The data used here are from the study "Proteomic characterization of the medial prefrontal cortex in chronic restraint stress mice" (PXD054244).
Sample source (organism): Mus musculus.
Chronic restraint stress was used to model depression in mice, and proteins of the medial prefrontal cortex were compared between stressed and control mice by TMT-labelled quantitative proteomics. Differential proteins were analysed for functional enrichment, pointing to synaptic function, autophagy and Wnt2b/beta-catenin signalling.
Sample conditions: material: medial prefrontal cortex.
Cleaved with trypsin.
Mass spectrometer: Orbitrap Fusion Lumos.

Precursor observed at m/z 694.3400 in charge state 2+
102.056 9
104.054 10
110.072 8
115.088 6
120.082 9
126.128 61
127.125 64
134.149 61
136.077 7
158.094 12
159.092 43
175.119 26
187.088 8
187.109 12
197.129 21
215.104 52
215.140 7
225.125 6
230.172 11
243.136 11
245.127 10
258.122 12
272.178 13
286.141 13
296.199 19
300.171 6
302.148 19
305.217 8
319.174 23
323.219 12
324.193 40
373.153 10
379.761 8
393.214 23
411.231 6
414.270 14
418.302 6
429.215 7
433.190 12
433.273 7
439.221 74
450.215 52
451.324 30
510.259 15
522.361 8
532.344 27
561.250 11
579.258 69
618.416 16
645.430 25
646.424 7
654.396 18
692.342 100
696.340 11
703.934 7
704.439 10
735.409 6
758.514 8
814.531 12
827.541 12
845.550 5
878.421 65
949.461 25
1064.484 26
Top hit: Q(-17.03)LVDAWIEMGSR - moderate
Peak labels:
175.119: y1+
319.174: y3+
450.215: y4+
579.258: y5+
692.342: y6+
878.421: y7+
949.461: y8+
1064.484: y9+
225.125: b2+
324.193: b3+
439.221: b4+
510.259: b5+
696.340: b6+
158.094: y1-NH3+
245.127: y2-NH3+
302.148: y3-NH3+
433.190: y4-NH3+
561.250: y5-H2O+
197.129: a2+
296.199: a3+
187.109: internal-VD-CO
215.104: internal-VD
215.140: internal-IE-CO
243.136: internal-IE
272.178: internal-WI-CO
286.141: internal-VDA
300.171: internal-WI
373.153: internal-DAW
429.215: internal-WIE
102.056: imm E
104.054: imm M
159.092: imm W